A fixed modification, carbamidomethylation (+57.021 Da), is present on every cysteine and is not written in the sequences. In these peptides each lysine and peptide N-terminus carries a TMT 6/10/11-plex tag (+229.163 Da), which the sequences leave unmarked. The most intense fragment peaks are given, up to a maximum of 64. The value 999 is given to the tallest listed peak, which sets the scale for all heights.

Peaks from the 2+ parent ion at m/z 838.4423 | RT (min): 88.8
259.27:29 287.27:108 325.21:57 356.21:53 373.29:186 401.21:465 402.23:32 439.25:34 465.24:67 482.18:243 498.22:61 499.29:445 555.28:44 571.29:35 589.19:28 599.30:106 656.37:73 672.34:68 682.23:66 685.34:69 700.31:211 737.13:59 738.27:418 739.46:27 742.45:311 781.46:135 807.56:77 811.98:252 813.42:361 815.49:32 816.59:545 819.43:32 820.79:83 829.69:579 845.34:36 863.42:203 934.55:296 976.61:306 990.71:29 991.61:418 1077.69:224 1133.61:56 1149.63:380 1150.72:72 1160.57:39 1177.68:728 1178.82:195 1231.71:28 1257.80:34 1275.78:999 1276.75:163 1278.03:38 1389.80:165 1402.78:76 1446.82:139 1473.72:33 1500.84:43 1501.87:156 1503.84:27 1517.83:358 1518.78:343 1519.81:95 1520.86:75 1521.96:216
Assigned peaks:
  499.29 y4
  685.34 y5 +W
  742.45 y6 +G
  813.42 y7 +A
  976.61 y8 +Y
  1077.69 y9 +T
  1275.78 y11 +PT
  1389.80 y12 +N
  287.27 b1 +G
  401.21 b2 +N
  498.22 b3 +P
  599.30 b4 +T
  700.31 b5 +T
  863.42 b6 +Y
  934.55 b7 +A
  991.61 b8 +G
  1177.68 b9 +W
  1402.78 b11 +PQ
  1501.87 b12 +V
  259.27 a1
  373.29 a2
  571.29 a4
  672.34 a5
  829.69 prec-H2O^2
  1276.75 y11+i
Putative IDs:
1) GNPTTYAGWPQVR	99%
PTMs: only the fixed ones; Chemical formula: C73[13C]4H115N20[15N]O21; Monoisotopic mass: 1674.8681 Da; Error: +1.2 ppm; Matched intensity: 60%; From protein: Membrane-associated protein (PAPYR_1043, A0ABQ8UVC9); Residues: 341-353; Organism: Paratrimastix pyriformis; Measured neutral mass: 1674.870 Da; Residues the ladder does not order: P10-Q11

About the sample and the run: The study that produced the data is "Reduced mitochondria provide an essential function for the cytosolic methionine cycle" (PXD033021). The sample under study is from Paratrimastix pyriformis. Proteins were proteolysed with trypsin. Instrument used: Orbitrap Fusion. Fragmentation used: CID. MS2 resolution: low (0.5 m/z tolerance).